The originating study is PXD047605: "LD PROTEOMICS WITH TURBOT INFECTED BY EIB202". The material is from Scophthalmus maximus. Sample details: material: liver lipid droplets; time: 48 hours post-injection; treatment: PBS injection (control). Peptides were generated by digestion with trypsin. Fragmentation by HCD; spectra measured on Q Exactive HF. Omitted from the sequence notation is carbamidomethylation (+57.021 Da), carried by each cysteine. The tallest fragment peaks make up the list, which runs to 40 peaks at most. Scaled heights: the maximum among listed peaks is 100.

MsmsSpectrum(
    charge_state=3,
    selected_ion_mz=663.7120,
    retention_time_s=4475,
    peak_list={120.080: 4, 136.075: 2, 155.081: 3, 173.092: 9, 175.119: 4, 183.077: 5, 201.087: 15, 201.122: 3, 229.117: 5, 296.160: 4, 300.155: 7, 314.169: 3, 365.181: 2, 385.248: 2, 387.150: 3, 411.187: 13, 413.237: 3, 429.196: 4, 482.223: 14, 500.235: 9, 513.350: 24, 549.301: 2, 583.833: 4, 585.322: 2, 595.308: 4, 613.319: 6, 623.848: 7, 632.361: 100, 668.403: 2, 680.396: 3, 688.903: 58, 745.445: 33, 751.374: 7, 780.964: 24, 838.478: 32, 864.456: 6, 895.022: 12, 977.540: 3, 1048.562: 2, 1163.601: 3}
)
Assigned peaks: 173.09 a2; 175.12 y1; 183.08 b2-H2O; 201.09 b2; 201.12 internal-LD-CO; 229.12 internal-LD; 296.16 b3-H2O; 300.16 internal-ALD; 314.17 b3; 411.19 b4-H2O; 413.24 internal-LDAI; 429.20 b4; 482.22 b5-H2O; 500.24 b5; 513.35 y4; 583.83 y10²⁺; 585.32 a6; 595.31 b6-H2O; 613.32 b6; 623.85 y11-NH3²⁺; 632.36 y11²⁺; 680.40 y12-NH3²⁺; 688.90 y12²⁺; 745.45 y13²⁺; 780.96 y14²⁺; 838.48 y15²⁺; 895.02 y16²⁺
Interpretation: EALDAILPPSRPTDKPLR
Certainty: firm, 99%
Molecular formula: C88H149N25O27
Intensity explained: 90%
Backbone bonds with an ion: 9 of 17
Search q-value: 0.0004
Measured neutral mass: 1988.114 Da
Termini: one end was not made by the enzyme
Stretches of unproven order: E1-A2, P9-D14, K15-L17